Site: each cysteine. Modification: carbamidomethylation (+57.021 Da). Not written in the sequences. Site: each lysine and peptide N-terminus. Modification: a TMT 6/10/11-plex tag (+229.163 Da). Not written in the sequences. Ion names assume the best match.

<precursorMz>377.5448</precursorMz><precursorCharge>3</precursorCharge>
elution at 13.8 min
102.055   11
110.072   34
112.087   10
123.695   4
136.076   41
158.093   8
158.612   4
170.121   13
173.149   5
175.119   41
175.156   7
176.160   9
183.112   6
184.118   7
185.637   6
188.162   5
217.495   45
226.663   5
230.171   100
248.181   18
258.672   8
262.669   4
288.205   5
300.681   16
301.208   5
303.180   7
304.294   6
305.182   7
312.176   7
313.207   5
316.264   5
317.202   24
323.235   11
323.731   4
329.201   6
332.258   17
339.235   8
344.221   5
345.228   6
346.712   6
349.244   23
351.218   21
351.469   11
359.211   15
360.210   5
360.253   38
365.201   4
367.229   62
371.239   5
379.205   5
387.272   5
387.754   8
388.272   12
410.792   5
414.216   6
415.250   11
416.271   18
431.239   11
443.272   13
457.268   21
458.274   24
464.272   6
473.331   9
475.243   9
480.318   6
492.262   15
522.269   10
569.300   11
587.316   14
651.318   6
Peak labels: y1 = 175.119 | y2 = 288.205 | y4 = 522.269 | y5 = 651.318 | b1 = 367.229 | b1^2+ = 184.118 | b2 = 480.318 | b3^2+ = 305.182 | y1-17 = 158.093 | y3-64 = 371.239 | y4-64 = 458.274 | y5-64 = 587.316 | a1 = 339.235 | imm(E) = 102.055 | imm(H) = 110.072 | imm(R-17) = 112.087 | cleaved tag = 230.171
Suggested sequence: HIESM[+15.9949]IR
Probability correct: 0.60
Could also be: HLESM[+15.9949]LR, 0.35
These differ only by I and L, which have the same mass.
Observed mass: 1129.613 Da

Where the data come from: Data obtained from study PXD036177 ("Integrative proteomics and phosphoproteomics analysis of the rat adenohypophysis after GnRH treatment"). Species: Rattus norvegicus. The protease here was trypsin. Acquired on Q Exactive HF with HCD.